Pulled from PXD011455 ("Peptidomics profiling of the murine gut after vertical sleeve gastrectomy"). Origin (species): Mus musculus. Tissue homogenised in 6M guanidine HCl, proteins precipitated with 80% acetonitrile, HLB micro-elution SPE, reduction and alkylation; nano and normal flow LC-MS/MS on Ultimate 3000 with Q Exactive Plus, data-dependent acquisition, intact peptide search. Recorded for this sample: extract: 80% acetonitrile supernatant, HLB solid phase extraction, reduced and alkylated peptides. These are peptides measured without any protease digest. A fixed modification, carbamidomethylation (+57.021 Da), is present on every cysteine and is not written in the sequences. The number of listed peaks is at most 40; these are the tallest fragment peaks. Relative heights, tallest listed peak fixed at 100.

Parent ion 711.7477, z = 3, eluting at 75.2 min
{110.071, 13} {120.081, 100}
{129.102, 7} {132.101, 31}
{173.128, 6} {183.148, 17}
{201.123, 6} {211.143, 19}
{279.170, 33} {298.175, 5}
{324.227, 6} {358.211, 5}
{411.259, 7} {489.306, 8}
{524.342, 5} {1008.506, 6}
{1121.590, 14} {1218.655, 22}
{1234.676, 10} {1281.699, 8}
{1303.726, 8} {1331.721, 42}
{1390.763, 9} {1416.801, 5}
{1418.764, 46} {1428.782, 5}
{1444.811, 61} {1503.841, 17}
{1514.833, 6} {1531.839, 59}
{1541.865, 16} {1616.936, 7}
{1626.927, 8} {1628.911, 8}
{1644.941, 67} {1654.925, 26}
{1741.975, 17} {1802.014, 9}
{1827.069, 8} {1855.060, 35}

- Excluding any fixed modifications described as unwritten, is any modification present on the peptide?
  No, none.

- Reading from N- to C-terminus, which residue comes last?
  L/I = leucine or isoleucine.

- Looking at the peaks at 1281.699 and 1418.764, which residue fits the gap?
  Between the peaks lies a gap of 137.065, matching histidine (H), for which the residue mass is 137.059.

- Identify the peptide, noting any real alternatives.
  LSPILGKDNTIEHLLPLFL
Chance of being right: 99%

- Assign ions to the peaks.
  - imm(H), 110.071
- imm(F), 120.081
- y1, 132.101
- a2, 173.128
- PI-CO internal, 183.148
- b2, 201.123
- PI internal, 211.143
- y2, 279.170
- b3, 298.175
- PIL internal, 324.227
- PLF internal, 358.211
- b4, 411.259
- y4, 489.306
- b5, 524.342
- b12, 1281.699
- a13, 1390.763
- b13, 1418.764
- a14, 1503.841
- b14, 1531.839
- b15-H2O, 1626.927
- b16, 1741.975
- a17, 1827.069
- b17, 1855.060

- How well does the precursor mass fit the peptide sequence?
  The mass error is -1.5 ppm, as the calculated m/z is 711.7488.

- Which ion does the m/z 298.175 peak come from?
  The peak at m/z 298.175 is assigned to b3, which represents the first 3 residues (LSP), charge 1+.

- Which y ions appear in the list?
  y1, y2 and y4.

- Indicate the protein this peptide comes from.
  Serine/threonine-protein phosphatase 2A 65 kDa regulatory subunit A alpha isoform (Ppp2r1a, Q76MZ3), residues 352 to 370.